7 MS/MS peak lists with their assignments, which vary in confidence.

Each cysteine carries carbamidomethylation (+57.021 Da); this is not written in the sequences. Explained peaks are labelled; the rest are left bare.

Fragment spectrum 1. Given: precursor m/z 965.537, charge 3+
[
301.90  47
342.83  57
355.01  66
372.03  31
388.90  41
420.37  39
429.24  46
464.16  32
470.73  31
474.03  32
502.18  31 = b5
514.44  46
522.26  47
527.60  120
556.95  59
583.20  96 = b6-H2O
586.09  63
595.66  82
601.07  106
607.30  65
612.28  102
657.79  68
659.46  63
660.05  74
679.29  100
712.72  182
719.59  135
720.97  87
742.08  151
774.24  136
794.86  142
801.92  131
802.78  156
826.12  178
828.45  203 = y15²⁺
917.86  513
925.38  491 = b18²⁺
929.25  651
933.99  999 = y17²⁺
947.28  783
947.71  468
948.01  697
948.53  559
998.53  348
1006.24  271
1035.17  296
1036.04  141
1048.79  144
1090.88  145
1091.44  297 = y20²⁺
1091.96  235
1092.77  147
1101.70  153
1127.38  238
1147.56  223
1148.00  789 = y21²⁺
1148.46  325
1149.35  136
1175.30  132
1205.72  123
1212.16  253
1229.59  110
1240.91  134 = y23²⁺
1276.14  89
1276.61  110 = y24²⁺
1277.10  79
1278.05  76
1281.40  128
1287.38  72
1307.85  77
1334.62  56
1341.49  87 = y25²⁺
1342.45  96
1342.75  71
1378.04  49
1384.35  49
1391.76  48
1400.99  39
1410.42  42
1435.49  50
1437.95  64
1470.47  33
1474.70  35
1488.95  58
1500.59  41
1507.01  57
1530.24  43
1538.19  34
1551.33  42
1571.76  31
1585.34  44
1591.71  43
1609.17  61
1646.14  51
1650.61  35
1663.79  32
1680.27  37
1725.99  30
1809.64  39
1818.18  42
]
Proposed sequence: VLMASVILDSLPSVIHSSVEMLLDVVK
Assignment confidence: strong

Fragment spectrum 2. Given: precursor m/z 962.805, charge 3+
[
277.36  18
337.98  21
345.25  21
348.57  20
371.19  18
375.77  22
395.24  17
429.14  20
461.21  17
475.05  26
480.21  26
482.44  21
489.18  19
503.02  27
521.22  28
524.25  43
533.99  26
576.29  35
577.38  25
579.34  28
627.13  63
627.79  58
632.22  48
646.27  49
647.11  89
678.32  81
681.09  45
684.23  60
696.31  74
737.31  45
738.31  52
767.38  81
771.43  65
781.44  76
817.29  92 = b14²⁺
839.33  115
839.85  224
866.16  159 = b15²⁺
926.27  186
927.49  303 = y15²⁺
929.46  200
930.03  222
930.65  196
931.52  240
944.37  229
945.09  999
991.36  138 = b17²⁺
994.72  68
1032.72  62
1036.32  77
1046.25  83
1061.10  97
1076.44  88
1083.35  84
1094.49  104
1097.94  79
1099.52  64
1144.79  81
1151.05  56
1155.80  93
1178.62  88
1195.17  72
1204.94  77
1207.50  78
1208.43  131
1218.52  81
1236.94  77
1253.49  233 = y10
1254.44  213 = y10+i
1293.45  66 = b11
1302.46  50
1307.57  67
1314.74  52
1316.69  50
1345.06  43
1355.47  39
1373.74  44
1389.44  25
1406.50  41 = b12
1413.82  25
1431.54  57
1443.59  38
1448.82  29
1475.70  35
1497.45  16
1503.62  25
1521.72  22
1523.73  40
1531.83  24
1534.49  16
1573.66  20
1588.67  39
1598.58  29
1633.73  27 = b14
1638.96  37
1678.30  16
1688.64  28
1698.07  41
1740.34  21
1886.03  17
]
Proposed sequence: EEIDNGFEVFIINLPYSMNWQSLK
Assignment confidence: strong

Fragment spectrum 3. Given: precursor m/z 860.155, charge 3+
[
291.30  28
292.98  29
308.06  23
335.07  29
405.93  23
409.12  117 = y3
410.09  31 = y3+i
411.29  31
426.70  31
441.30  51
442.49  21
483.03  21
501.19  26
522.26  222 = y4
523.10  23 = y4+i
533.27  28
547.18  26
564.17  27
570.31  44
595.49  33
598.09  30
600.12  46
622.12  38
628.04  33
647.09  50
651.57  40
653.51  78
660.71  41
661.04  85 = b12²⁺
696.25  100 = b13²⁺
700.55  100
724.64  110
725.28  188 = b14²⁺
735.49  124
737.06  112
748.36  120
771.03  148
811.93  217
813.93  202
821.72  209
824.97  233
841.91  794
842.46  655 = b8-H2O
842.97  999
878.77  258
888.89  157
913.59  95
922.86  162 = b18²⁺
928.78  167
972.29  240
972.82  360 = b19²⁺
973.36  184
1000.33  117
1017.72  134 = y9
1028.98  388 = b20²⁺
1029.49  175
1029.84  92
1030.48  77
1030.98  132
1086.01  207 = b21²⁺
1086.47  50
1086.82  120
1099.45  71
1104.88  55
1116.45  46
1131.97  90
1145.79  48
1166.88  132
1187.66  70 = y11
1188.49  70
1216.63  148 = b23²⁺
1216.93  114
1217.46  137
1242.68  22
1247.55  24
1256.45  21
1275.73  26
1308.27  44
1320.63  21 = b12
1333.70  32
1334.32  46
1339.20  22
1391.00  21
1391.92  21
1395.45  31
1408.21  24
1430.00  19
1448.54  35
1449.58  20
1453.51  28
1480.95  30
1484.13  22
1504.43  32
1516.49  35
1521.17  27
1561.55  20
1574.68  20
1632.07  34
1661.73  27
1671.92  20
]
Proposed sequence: PFGIDNTDFTVLAGLVLAVLLYVK
Assignment confidence: strong

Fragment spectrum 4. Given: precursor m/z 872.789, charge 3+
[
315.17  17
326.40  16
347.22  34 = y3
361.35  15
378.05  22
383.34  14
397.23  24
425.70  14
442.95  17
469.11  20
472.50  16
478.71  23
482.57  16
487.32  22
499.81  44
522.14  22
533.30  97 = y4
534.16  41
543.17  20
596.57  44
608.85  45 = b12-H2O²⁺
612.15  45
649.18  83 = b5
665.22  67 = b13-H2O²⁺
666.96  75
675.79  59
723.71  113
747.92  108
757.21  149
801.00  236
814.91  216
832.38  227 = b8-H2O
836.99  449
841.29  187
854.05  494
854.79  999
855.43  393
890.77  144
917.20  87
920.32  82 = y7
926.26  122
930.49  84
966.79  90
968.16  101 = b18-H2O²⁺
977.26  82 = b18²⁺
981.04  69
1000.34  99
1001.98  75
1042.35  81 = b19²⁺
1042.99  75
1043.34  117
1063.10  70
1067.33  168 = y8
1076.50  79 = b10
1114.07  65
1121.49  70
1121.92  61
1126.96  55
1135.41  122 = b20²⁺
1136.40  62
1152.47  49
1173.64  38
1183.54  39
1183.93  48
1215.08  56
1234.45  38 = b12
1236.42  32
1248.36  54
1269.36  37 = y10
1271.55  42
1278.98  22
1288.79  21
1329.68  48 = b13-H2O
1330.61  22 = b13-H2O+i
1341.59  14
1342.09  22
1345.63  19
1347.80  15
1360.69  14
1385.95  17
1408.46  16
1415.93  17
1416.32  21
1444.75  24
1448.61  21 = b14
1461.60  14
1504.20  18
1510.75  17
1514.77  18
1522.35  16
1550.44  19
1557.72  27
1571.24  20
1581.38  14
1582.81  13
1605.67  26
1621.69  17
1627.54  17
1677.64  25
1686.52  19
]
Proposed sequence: YSVWIGGSILASLTTFQQMWISK
Assignment confidence: strong

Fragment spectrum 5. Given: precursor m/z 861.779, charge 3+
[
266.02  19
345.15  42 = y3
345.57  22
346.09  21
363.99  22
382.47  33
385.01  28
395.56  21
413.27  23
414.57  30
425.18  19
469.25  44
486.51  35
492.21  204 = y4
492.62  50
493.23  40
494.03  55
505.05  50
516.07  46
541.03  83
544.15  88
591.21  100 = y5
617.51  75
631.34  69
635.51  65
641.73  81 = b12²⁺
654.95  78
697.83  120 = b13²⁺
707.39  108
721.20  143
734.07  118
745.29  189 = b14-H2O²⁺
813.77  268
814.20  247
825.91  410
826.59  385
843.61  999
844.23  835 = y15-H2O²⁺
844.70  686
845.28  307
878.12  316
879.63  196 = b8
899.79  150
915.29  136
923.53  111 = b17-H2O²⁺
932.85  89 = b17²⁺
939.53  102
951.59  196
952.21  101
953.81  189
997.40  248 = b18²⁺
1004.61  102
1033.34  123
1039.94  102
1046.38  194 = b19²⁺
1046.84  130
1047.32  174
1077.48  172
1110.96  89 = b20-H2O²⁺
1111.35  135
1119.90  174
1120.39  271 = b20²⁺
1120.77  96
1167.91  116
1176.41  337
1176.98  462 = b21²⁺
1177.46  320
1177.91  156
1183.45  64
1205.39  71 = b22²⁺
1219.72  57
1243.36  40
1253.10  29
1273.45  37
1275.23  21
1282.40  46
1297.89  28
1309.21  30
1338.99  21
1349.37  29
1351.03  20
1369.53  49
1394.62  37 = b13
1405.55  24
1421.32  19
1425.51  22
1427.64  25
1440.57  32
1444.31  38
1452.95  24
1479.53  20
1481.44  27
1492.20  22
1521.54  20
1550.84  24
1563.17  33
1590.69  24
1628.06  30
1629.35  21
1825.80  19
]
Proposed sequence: EHNATVNLAMEAILNELEVFIGR
Assignment confidence: strong

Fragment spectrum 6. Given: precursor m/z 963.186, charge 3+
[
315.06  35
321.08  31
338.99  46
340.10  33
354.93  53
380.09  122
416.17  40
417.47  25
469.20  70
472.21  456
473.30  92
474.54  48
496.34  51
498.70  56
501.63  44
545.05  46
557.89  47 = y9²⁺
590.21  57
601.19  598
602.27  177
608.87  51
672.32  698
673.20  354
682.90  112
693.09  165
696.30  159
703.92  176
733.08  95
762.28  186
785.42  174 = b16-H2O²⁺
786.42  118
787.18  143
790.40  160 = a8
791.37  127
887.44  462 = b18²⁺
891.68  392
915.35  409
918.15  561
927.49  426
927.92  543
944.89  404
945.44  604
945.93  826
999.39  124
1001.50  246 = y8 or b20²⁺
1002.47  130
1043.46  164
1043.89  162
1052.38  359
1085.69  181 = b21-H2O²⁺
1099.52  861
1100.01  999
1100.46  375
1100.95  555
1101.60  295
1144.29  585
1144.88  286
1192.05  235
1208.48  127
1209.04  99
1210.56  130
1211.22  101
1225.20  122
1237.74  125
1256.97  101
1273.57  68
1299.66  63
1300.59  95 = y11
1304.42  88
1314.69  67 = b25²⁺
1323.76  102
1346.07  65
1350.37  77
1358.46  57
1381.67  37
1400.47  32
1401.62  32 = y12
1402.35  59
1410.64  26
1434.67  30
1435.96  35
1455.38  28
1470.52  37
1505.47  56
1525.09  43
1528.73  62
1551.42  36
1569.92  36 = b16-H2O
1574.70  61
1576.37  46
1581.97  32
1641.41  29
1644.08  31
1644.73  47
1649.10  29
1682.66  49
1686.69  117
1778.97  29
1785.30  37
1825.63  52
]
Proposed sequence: SWSIVASSAIKGEGITEGLDWLIDVIK
Assignment confidence: moderate
Other candidates: IILESFSPLAEQAQDFLVTIAEPISR, very weak
The fragments do not clearly separate these candidates.

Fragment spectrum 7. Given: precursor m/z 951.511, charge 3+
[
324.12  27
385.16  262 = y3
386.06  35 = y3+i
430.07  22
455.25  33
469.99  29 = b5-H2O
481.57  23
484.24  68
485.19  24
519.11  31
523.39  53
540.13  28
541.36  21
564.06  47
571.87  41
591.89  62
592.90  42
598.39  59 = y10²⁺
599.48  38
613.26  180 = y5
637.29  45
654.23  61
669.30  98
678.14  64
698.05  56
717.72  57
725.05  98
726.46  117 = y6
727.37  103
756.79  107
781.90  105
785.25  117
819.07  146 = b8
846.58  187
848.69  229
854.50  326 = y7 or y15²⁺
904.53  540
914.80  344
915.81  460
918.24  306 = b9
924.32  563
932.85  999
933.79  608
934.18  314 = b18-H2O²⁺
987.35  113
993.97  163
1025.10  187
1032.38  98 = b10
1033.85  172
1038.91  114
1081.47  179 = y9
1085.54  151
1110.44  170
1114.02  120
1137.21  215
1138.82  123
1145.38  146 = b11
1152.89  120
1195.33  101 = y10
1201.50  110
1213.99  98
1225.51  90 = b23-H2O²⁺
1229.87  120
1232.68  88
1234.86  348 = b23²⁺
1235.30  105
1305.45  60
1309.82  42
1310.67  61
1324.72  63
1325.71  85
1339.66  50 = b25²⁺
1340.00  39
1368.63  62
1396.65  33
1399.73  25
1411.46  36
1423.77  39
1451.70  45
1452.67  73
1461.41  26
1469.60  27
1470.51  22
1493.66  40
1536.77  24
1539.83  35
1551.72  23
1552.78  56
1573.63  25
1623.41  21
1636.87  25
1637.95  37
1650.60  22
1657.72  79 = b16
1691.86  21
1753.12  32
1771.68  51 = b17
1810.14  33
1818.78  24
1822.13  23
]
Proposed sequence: ISTDAMSLVNIGQDLVNNLQLEVPIR
Assignment confidence: strong

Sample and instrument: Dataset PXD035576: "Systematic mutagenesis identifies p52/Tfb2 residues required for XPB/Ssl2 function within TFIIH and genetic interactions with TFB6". The sample was prepared from Saccharomyces cerevisiae. The protease used was trypsin. MS used: Orbitrap Eclipse. Fragment masses are of low resolution, good to about 0.5 m/z.